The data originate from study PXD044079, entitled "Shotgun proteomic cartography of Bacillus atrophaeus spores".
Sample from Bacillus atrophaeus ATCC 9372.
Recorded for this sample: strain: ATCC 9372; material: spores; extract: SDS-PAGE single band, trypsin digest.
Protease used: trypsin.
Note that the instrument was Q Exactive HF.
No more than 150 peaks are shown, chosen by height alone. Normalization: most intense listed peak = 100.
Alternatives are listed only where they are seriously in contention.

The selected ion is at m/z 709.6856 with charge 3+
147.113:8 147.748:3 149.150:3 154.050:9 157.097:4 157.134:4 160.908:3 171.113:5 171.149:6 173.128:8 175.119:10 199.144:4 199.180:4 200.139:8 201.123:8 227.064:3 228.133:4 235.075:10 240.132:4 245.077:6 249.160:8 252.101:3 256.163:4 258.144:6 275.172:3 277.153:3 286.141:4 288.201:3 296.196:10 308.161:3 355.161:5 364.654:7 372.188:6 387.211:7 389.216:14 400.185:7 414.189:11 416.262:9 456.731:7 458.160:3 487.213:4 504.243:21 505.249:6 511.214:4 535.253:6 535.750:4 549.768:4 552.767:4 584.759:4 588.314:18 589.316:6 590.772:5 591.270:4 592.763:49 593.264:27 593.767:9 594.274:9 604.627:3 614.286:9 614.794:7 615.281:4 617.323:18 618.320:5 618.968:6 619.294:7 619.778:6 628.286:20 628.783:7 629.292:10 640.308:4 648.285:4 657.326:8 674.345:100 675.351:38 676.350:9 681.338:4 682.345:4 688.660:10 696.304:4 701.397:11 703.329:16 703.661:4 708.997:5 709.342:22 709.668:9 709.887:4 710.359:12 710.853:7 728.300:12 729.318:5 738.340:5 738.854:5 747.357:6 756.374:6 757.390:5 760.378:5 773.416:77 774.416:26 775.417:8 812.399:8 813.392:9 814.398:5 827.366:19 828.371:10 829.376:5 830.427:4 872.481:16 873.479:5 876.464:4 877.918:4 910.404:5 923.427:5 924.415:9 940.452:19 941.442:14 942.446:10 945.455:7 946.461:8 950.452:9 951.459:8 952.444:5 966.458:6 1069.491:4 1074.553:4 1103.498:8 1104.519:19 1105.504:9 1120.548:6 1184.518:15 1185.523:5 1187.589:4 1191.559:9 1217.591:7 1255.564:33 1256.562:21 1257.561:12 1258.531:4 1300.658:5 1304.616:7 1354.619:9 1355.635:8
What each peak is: {"147.113": "y1", "275.172": "y2", "389.216": "y3", "504.243": "y4", "617.323": "y5", "674.345": "y6", "773.416": "y7", "387.211": "y7++", "872.481": "y8", "1187.589": "y11", "1300.658": "y12", "235.075": "b2", "728.300": "b6", "364.654": "b6++", "827.366": "b7", "414.189": "b7++", "940.452": "b8", "1069.491": "b9", "535.253": "b9++", "1184.518": "b10", "592.763": "b10++", "1255.564": "b11", "628.286": "b11++", "1354.619": "b12", "812.399": "b15++", "258.144": "y2-NH3", "372.188": "y3-NH3", "487.213": "y4-NH3", "657.326": "y6-NH3", "756.374": "y7-NH3", "760.378": "y14-NH3++", "923.427": "b8-NH3", "1191.559": "b11-CH4SO", "619.778": "b11-NH3++", "747.357": "b14-NH3++", "157.097": "int VG", "171.113": "int AV", "171.149": "int VV-CO", "199.144": "int VV", "227.064": "int ED-H2O", "245.077": "int ED", "256.163": "int VVG", "286.141": "int DAV", "400.185": "int GIDN", "505.249": "y4 isotope", "535.750": "b9++ isotope", "593.264": "b10++ isotope", "593.767": "b10++ 2nd isotope", "594.274": "b10++ 3rd isotope", "618.320": "y5 isotope", "628.783": "b11++ isotope", "675.351": "y6 isotope", "676.350": "y6 2nd isotope", "774.416": "y7 isotope", "775.417": "y7 2nd isotope", "828.371": "b7 isotope", "829.376": "b7 2nd isotope", "873.479": "y8 isotope", "1185.523": "b10 isotope", "1256.562": "b11 isotope", "1257.561": "b11 2nd isotope"}
Top candidate: SM(+15.99)QDLHVIEDAVVGIDNQK 99%
Mods: oxidation on M2; Theoretical neutral mass: 2126.0314 Da; Mass error: +1.7 ppm; Intensity explained: 60%; Backbone bonds with an ion: 14 of 18; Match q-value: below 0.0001; Taxon: Bacillus atrophaeus